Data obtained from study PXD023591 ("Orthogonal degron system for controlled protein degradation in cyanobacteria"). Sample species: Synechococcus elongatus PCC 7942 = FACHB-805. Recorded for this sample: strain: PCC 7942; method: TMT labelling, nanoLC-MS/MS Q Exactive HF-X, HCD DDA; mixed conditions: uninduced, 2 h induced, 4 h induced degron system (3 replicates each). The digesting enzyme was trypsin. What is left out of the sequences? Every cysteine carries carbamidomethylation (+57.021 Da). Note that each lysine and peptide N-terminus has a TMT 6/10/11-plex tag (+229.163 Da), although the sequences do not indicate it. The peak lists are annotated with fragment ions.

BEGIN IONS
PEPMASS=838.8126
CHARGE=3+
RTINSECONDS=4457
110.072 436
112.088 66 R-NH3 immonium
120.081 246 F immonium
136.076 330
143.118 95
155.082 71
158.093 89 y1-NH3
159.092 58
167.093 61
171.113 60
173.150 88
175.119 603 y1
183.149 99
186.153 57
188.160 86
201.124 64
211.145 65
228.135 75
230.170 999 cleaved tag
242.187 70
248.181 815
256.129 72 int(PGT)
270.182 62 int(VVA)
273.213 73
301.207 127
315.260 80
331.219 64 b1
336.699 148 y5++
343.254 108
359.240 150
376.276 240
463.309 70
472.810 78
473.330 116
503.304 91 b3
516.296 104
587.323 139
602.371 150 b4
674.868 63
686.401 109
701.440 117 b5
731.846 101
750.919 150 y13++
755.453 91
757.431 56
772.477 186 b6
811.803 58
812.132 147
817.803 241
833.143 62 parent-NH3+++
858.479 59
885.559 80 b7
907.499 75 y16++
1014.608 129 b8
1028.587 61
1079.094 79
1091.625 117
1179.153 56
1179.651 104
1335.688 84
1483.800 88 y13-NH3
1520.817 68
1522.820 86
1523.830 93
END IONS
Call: TATVVALEPGTLFVVDRNNLR
How sure: firm
Monoisotopic mass: 2513.4169 Da; Intensity explained: 39%; Backbone bonds with an ion: 9 of 20; Observed mass: 2513.416 Da; Residues whose order the peaks leave open: A2-T3, P9-D16, R17-L20
Probable second peptide in the scan: LEDVATIGIGYAAR (2+, m/z 839.47): 587.323 (b3); 757.431 (b5); 858.479 (b6); 1028.587 (b8); 1091.625 (y11); 1335.688 (y13)